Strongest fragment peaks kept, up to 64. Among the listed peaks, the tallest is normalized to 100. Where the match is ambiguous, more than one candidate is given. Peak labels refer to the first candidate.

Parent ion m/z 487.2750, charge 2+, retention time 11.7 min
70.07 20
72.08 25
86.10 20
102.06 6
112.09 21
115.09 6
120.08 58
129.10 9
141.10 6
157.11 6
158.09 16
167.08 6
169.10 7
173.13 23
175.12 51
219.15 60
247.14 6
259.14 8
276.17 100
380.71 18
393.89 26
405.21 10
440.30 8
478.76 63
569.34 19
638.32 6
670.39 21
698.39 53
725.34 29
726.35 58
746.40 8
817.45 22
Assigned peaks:
| m/z | ion |
|---|---|
| 175.12 | y1 +R |
| 276.17 | y2 +T |
| 405.21 | y3 +E |
| 746.40 | y6 +VLE |
| 817.45 | y7 +A |
| 440.30 | b4 |
| 569.34 | b5 +E |
| 698.39 | b6 +E |
| 157.11 | y1-H2O |
| 158.09 | y1-NH3 |
| 259.14 | y2-NH3 |
| 670.39 | a6 |
| 478.76 | parent-NH3^2 |
| 72.08 | immonium V |
| 86.10 | immonium L/I |
| 102.06 | immonium E |
| 112.09 | immonium R-NH3 |
Peptide: RAVLEETR, 99%
Molecular formula: C40H72N14O14; Calculated mass: 972.5352 Da; Intensity explained: 57%; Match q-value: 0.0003; Residues the ladder does not order: V3-L4

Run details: Biofilms were scraped from the walls of a nuclear facility storage pool at four locations. Each sample was analysed once by metaproteomics to identify taxa and compare the functions of the two main genera. Sample conditions: organism: biofilm bacterial community (Sphingomonas, Caulobacter, Acidovorax); material: biofilm scraped from pool wall; setting: storage pool for radioactive materials in a nuclear facility. The proteins had been digested by trypsin. The mass spectrometer was Q Exactive HF.